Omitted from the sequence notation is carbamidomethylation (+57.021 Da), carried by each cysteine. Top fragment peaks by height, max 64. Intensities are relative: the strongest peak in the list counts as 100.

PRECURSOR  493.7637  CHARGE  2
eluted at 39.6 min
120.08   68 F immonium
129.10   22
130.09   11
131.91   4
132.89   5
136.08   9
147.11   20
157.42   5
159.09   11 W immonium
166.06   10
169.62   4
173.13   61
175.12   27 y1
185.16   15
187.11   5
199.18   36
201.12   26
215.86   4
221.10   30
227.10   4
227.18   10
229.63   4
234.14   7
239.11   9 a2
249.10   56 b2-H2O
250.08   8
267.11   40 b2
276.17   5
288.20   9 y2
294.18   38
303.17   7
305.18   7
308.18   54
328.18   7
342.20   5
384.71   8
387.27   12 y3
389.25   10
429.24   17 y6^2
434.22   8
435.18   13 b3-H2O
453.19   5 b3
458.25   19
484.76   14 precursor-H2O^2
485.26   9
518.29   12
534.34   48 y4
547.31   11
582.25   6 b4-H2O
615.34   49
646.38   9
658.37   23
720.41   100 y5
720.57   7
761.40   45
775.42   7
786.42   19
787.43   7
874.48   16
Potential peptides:
#1 EHWFVLR - 0.99
Modifications: none
Monoisotopic mass: 985.5134 Da
Mass error: -0.5 ppm
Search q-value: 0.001
Source protein: Ataxin-3 homolog (atx-3, O17850)
Observed mass: 985.513 Da
Stretches of unproven order: none

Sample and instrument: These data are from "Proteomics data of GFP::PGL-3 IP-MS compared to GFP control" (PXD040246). Species sampled: Caenorhabditis elegans. Recorded for this sample: material: embryos; treatment: heat stress (26 °C); extract: GFP-Trap immunoprecipitation. Proteins were proteolysed with trypsin. MS/MS on Orbitrap Exploris 480, fragmentation by HCD.